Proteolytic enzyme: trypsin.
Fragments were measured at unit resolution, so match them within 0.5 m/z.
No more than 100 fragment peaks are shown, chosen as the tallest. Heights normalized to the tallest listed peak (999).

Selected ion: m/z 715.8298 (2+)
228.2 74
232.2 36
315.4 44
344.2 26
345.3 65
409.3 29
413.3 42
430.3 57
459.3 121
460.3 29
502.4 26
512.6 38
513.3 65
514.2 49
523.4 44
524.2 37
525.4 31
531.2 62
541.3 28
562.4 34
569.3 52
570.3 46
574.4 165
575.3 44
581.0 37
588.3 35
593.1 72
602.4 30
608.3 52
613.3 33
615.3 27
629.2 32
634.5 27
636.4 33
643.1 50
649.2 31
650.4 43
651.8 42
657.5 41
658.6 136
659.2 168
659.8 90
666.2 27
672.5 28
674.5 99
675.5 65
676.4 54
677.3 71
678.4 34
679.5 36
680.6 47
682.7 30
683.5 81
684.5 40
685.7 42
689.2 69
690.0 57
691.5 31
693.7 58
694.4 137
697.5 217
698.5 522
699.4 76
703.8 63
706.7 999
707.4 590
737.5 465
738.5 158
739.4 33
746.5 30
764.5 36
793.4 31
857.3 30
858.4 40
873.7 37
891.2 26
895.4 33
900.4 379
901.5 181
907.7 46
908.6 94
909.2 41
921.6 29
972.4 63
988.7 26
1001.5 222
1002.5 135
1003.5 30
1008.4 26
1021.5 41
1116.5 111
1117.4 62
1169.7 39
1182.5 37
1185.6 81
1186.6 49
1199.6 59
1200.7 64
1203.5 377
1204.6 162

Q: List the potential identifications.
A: {"INSDTYYDNLGR": 0.99}

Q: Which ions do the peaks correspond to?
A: {"y2": 232.2, "y3": 345.3, "y4": 459.3, "y5": 574.4, "y6": 737.5, "y7": 900.4, "y8": 1001.5, "y9": 1116.5, "y10": 1203.5, "b2": 228.2, "b4": 430.3, "b6": 694.4, "b8": 972.4, "b10": 1199.6, "y10-18": 1185.6, "b4-17": 413.3, "b5-18": 513.3, "b6-17": 677.3, "b10-17": 1182.5, "parent-18^2": 706.7, "y4 M+1": 460.3, "y5 M+1": 575.3, "b6-17 M+1": 678.4, "y6 M+1": 738.5, "y7 M+1": 901.5, "y8 M+1": 1002.5, "y9 M+1": 1117.4, "y10 M+1": 1204.6}